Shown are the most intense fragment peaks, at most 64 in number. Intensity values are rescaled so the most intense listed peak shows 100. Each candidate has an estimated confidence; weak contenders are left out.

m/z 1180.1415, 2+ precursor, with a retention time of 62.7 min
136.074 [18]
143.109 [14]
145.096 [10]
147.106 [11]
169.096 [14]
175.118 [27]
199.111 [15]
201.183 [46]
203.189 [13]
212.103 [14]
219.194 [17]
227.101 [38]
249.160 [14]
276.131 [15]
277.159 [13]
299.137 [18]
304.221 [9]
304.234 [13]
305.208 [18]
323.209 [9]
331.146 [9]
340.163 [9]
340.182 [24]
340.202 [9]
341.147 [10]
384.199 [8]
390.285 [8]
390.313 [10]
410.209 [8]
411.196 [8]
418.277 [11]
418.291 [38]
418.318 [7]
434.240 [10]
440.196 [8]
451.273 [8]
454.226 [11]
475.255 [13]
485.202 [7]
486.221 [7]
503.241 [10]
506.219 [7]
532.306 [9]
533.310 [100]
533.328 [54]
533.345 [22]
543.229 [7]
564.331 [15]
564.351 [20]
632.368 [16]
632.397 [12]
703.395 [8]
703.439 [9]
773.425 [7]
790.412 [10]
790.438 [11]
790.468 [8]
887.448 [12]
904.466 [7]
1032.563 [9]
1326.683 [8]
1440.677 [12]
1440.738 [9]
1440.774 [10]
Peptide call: [iTRAQ8plex]-LDVATDNFFQNPELYIR (0.99)
Mods: an iTRAQ 8-plex tag on the N-terminus | Calculated monoisotopic mass: 2358.2163 Da | Explained intensity: 28% | Measured neutral mass: 2358.268 Da
Identified fragments: 175.118 is y1 +R; 451.273 is y3 +YI; 564.351 is y4 +L; 790.438 is y6 +PE; 1032.563 is y8 +QN; 1326.683 is y10 +FF; 1440.738 is y11 +N; 418.291 is b1 +[iTRAQ8plex]-L; 533.328 is b2 +D; 632.397 is b3 +V; 703.439 is b4 +A; 434.240 is y3-NH3; 773.425 is y6-NH3; 887.448 is y7-NH3; 340.163 is int. QNP; 341.147 is int. NPE; 136.074 is imm(Y)

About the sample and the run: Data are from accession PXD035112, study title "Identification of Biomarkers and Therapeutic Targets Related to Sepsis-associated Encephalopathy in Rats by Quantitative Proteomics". Sample origin: Rattus norvegicus. Experimental condition: strain: Sprague-Dawley; material: whole brain tissue; time: 24 h after surgery; mixed groups: cecal ligation and puncture sepsis and sham surgery. Proteins were cut into peptides with trypsin. The mass spectrometer used for acquisition was TripleTOF 5600.